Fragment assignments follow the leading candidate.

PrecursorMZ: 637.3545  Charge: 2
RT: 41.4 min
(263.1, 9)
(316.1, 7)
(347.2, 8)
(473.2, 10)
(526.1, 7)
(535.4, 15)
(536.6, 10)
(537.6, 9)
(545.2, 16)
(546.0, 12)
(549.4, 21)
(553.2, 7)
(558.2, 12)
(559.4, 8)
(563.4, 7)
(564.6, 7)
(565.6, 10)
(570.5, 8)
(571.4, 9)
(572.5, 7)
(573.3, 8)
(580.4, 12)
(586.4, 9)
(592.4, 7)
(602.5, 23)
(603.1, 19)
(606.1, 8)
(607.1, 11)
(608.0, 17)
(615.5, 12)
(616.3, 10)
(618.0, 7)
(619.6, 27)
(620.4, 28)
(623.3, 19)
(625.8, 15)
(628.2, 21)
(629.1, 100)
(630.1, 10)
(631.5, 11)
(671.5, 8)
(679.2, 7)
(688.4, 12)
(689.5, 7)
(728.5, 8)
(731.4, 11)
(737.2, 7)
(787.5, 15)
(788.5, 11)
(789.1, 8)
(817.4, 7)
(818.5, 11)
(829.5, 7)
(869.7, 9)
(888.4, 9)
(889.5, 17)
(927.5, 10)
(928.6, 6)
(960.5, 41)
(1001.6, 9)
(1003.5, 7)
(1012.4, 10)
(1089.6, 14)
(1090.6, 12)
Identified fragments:
347.2	y3
688.4	y6
787.5	y7
1089.6	y10
586.4	b6
927.5	b9
628.2	prec-H2O^2
928.6	b9 13C
1090.6	y10 13C
Plausible peptides:
1) IASSQVELVEAK, 99%
Molecular formula: C55H96N14O20
Precursor mass error: +1.5 ppm
Intensity explained: 13%
Cleavages seen: 4 of 11
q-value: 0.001
Protein's organism: Homo sapiens
Cleavage: one end was not made by the enzyme
Order taken from the database: I1-A2, S3-Q5, E7-V9, E10-K12

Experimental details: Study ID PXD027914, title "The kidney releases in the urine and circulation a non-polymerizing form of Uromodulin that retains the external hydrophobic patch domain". Organism: Homo sapiens. Sample conditions: method: Orbitrap Fusion Lumos, trypsin digest, CID. The sample was digested using trypsin. MS/MS fragmentation: CID. The fragment scans are low resolution (about ±0.5 m/z).